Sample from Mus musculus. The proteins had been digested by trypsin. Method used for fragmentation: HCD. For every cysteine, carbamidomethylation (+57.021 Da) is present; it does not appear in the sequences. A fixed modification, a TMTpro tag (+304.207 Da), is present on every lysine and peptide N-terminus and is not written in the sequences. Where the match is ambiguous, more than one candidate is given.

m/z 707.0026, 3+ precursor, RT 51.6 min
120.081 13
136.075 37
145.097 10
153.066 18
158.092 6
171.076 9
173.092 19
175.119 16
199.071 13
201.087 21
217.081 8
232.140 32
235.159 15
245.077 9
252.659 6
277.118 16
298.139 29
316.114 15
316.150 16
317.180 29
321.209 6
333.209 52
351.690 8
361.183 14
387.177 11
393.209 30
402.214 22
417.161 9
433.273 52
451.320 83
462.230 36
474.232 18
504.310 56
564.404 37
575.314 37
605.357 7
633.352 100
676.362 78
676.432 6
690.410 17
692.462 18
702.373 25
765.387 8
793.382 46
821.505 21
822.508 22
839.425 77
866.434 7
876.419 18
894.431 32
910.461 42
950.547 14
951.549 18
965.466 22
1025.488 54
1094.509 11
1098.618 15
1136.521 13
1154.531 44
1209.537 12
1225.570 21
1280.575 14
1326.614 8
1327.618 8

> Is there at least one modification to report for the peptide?
The answer is no.

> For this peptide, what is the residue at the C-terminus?
Arginine, written R.

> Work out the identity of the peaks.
[(175.119, "y(1)+ +R"), (232.140, "y(2)+ +G"), (361.183, "y(3)+ +E"), (462.230, "y(4)+ +T"), (575.314, "y(5)+ +L"), (676.362, "y(6)+ +T"), (839.425, "y(7)+ +Y"), (910.461, "y(8)+ +A"), (1025.488, "y(9)+ +D"), (1154.531, "y(10)+ +E"), (1225.570, "y(11)+ +A"), (1326.614, "y(12)+ +T"), (433.273, "b(1)+ +Q"), (504.310, "b(2)+ +A"), (633.352, "b(3)+ +E"), (793.382, "b(4)+ +C"), (894.431, "b(5)+ +T"), (965.466, "b(6)+ +A"), (1094.509, "b(7)+ +E"), (1209.537, "b(8)+ +D"), (1280.575, "b(9)+ +A"), (158.092, "y(1)-NH3+"), (1136.521, "y(10)-H2O+"), (876.419, "b(5)-H2O+"), (605.357, "a(3)+"), (765.387, "a(4)+"), (866.434, "a(5)+"), (145.097, "internal TA-CO"), (173.092, "internal TA"), (201.087, "internal AE"), (217.081, "internal ED-CO"), (245.077, "internal ED"), (316.114, "internal AED"), (417.161, "internal TAED"), (136.075, "imm(Y)"), (1327.618, "y(12)+ iso1")]

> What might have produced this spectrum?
{"QAECTAEDAYTLTEGR": 0.99}

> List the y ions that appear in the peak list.
y1, y2, y3, y4, y5, y6, y7, y8, y9, y10, y11 and y12.

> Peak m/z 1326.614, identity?
You are looking at y(12)+ at m/z 1326.614, which corresponds to the last 12 residues (TAEDAYTLTEGR), charge 1+.

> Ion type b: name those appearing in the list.
b1, b2, b3, b4, b5, b6, b7, b8 and b9.